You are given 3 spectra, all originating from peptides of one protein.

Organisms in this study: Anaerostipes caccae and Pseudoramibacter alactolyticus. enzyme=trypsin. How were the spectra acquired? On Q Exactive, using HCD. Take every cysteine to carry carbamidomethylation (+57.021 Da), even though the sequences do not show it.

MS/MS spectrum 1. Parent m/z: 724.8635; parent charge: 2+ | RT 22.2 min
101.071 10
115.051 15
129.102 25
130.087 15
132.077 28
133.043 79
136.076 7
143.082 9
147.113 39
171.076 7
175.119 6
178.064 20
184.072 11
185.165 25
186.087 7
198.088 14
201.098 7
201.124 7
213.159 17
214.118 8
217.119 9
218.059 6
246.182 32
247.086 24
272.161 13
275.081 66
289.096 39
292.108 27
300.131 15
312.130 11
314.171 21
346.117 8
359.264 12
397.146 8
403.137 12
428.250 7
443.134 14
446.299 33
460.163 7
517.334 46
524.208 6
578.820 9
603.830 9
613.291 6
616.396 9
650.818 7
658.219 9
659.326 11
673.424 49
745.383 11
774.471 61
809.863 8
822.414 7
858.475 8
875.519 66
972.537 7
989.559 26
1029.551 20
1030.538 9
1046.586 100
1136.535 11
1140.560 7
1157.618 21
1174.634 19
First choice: GGCQGNTTGVASLVK
Confidence: confident, 99%
Other candidates: none
Peaks accounted for:
- 101.071: imm. Q
- 115.051: b2
- 129.102: y1-H2O
- 130.087: y1-NH3
- 133.043: imm. C(cam)
- 147.113: y1
- 185.165: int(LV-CO)
- 186.087: int(QG)
- 201.124: int(SL)
- 213.159: int(LV)
- 218.059: int(GC)
- 246.182: y2
- 247.086: a3
- 272.161: int(ASL)
- 275.081: b3
- 289.096: int(CQ)
- 300.131: int(QGN)
- 346.117: int(GCQ)
- 359.264: y3
- 403.137: b4
- 443.134: b5-NH3
- 446.299: y4
- 460.163: b5
- 517.334: y5
- 578.820: y12-H2O++
- 616.396: y6
- 658.219: b7-NH3
- 659.326: y13-NH3++
- 673.424: y7
- 774.471: y8
- 875.519: y9
- 972.537: y10-NH3
- 989.559: y10
- 1029.551: y11-NH3
- 1046.586: y11
- 1157.618: y12-NH3
- 1174.634: y12

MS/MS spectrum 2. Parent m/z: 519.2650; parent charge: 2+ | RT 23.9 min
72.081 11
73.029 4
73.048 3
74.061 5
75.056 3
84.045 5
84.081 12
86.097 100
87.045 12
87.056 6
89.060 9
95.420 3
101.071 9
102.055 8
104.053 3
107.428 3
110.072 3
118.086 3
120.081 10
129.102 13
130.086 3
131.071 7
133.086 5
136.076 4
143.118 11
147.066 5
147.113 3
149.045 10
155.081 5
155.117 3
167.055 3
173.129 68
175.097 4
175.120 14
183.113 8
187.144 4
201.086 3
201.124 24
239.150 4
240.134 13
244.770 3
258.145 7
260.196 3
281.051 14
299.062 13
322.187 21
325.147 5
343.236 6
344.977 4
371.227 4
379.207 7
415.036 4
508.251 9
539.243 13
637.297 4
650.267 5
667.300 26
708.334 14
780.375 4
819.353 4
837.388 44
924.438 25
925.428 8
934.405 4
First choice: LSGIQCGFR
Confidence: confident, 99%
Other candidates: none
Peaks accounted for:
- 84.045: imm. Q-NH3
- 86.097: imm. L/I
- 101.071: imm. Q
- 120.081: imm. F
- 173.129: a2
- 175.120: y1
- 183.113: b2-H2O
- 201.124: b2
- 240.134: b3-H2O
- 258.145: b3
- 322.187: y2
- 343.236: a4
- 371.227: b4
- 379.207: y3
- 539.243: y4
- 650.267: y5-NH3
- 667.300: y5
- 780.375: y6
- 837.388: y7
- 924.438: y8

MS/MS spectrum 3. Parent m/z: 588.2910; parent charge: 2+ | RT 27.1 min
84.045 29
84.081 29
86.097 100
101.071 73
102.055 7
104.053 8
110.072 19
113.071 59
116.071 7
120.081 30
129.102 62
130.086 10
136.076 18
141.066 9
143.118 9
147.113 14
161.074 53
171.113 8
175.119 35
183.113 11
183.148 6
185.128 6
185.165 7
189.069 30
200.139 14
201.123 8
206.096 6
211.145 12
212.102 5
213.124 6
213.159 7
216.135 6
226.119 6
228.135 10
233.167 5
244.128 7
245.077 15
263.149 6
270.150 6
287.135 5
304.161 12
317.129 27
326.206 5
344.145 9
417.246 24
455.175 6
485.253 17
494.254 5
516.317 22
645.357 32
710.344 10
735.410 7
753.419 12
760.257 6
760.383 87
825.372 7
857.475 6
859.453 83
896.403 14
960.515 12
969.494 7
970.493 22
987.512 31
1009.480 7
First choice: GMQVDEVIER
Confidence: confident, 99%
Other candidates: none
Peaks accounted for:
- 84.045: imm. E-H2O
- 86.097: imm. L/I
- 101.071: imm. Q
- 102.055: imm. E
- 104.053: imm. M
- 161.074: a2
- 175.119: y1
- 185.165: int(VI-CO)
- 189.069: b2
- 200.139: int(QV-CO)
- 213.159: int(VI)
- 228.135: int(QV)
- 245.077: int(DE)
- 287.135: y2-NH3
- 304.161: y2
- 317.129: b3
- 344.145: int(VDE)
- 417.246: y3
- 485.253: y8-H2O++
- 516.317: y4
- 645.357: y5
- 760.383: y6
- 859.453: y7
- 969.494: y8-H2O
- 970.493: y8-NH3
- 987.512: y8

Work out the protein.
ribonucleoside-diphosphate reductase (ANACAC_02843, B0MH81, Anaerostipes caccae).

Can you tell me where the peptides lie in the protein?
GGCQGNTTGVASLVK (29-43), GMQVDEVIER (44-53), LSGIQCGFR (54-62).

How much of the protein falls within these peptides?
42% of the protein: 34 of 81 residues.